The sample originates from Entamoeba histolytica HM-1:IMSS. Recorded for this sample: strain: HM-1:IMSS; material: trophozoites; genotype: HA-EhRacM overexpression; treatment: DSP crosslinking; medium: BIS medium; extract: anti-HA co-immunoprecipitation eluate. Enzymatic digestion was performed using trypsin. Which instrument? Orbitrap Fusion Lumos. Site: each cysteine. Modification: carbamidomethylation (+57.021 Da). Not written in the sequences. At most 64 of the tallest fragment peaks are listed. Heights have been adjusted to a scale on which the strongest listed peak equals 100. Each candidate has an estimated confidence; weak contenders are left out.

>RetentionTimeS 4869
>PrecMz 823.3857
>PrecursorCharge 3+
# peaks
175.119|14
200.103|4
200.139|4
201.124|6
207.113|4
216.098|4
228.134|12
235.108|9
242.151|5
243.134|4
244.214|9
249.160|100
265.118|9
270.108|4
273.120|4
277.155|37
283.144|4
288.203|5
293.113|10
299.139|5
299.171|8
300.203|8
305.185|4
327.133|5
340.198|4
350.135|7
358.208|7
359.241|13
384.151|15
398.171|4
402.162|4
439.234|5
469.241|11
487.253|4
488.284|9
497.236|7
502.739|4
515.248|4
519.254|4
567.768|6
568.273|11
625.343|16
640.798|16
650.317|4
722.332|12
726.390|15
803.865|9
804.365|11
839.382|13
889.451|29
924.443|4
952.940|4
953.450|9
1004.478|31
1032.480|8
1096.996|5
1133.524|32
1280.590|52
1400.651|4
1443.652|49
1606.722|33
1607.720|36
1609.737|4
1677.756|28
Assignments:
  175.119 y1
  207.113 internal-AY-CO
  216.098 internal-GTG
  228.134 internal-GGI
  235.108 internal-AY
  242.151 internal-GIA
  249.160 a2
  265.118 internal-YT
  273.120 internal-GTGG
  277.155 b2
  288.203 y2
  293.113 internal-YE
  299.139 internal-YY-CO
  299.171 internal-GGIA
  327.133 internal-YY
  350.135 internal-YEG
  359.241 y3
  398.171 internal-AYY
  488.284 y4
  502.739 y8 2+
  625.343 y5
  640.798 y10 2+
  722.332 y11 2+
  726.390 y6
  803.865 y12 2+
  804.365 y12 2+ M+1
  839.382 y13 2+
  889.451 y7
  924.443 y15 2+
  952.940 y16 2+
  953.450 y16 2+ M+1
  1004.478 y8
  1133.524 y9
  1280.590 y10
  1443.652 y11
  1606.722 y12
  1607.720 y12 M+1
  1677.756 y13
What it could be: {"LYEGTGGIAYYFEDYTHEALR": "99%"}
Formula: C114H158N26O36 | Mass error: +0.8 ppm | Explained intensity: 81% | Bond coverage: 16 of 20 | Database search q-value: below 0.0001 | Source protein: Protein transport protein SEC23 (EHI_008730, A0A8U0WPW4) | Location: 328-348 | Measured neutral mass: 2467.135 Da | Stretches of unproven order: L1-Y2, E3-T5, G7-I8